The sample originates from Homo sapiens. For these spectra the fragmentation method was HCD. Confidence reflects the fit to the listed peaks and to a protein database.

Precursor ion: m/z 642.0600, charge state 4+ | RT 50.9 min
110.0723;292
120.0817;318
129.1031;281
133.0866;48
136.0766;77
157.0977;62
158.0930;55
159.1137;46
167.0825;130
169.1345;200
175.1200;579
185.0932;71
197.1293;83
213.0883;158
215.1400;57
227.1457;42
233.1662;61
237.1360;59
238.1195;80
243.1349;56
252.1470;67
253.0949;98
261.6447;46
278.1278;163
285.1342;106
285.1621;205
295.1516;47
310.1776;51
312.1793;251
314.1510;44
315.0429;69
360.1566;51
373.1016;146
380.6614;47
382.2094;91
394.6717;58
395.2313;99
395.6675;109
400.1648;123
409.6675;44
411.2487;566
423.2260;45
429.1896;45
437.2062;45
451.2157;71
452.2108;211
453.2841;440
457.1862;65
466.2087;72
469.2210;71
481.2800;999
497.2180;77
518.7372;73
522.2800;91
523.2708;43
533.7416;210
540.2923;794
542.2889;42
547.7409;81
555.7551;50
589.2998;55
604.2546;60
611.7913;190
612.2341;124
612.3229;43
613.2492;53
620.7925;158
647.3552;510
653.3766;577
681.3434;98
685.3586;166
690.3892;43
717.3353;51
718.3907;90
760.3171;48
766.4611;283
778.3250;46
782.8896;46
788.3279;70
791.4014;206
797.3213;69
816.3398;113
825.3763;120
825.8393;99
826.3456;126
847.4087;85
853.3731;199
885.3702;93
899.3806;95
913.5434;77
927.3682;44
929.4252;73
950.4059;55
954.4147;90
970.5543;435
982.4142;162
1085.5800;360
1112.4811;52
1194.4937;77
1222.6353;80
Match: [+42.0106]-KPVPC[+57.0215]AC[+57.0215]EPDFHDGFLLEVHR (prob. 99%)
Precursor error: +6.6 ppm
From protein: Centrosomal protein of 76 kDa (CEP76, Q8TAP6)
Neutral mass: 2564.211 Da
Explained peaks: H immonium = 110.0723, F immonium = 120.0817, y1-NH3 = 158.0930, y1 = 175.1200, y4-H2O(2+) = 261.6447, y2-NH3 = 295.1516, y2 = 312.1793, internal PDF = 360.1566, internal DFH = 400.1648, y3 = 411.2487, internal FHDG = 457.1862, internal PDFH = 497.2180, y4-H2O = 522.2800, y4-NH3 = 523.2708, y4 = 540.2923, y5 = 653.3766, y11(2+) = 685.3586, y6 = 766.4611, y13-NH3(2+) = 782.8896, y13(2+) = 791.4014, y14-NH3(2+) = 847.4087, y8 = 970.5543, y9 = 1085.5800, y10 = 1222.6353